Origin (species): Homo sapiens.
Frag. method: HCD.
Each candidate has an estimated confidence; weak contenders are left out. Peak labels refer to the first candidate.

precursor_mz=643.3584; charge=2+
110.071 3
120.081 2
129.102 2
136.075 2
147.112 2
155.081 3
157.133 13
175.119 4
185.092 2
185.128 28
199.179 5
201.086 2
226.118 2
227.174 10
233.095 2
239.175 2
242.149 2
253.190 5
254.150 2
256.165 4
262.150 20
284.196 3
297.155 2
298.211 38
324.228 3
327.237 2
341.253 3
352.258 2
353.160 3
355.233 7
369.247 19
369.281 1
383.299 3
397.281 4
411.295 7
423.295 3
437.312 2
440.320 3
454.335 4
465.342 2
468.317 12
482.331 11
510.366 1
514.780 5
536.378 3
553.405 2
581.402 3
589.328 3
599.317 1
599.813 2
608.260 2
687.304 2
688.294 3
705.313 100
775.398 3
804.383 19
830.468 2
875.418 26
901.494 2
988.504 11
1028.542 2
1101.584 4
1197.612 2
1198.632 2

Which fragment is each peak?
m/z 175.119: y1 +R
m/z 262.150: y2 +S
m/z 608.260: y6
m/z 705.313: y7 +P
m/z 353.160: y7 2+
m/z 804.383: y8 +V
m/z 875.418: y9 +A
m/z 988.504: y10 +L
m/z 1101.584: y11 +L
m/z 185.128: b2 +AI
m/z 298.211: b3 +L
m/z 411.295: b4 +L
m/z 482.331: b5 +A
m/z 581.402: b6 +V
m/z 687.304: y7-H2O
m/z 688.294: y7-NH3
m/z 157.133: a2
m/z 383.299: a4
m/z 454.335: a5
m/z 553.405: a6
m/z 155.081: internal-PG
m/z 199.179: internal-IL-CO
m/z 227.174: internal-IL
m/z 254.150: internal-VPG
m/z 284.196: internal-LAV
m/z 397.281: internal-LLAV

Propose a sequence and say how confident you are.
AILLAVPGSSDSR
P(correct): 0.99

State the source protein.
RNA-binding protein 15 (RBM15, Q96T37), residues 858 to 870.

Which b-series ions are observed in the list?
b2, b3, b4, b5 and b6.

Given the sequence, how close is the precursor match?
The calculated m/z equals 643.3592; accordingly, the error equals -1.2 ppm.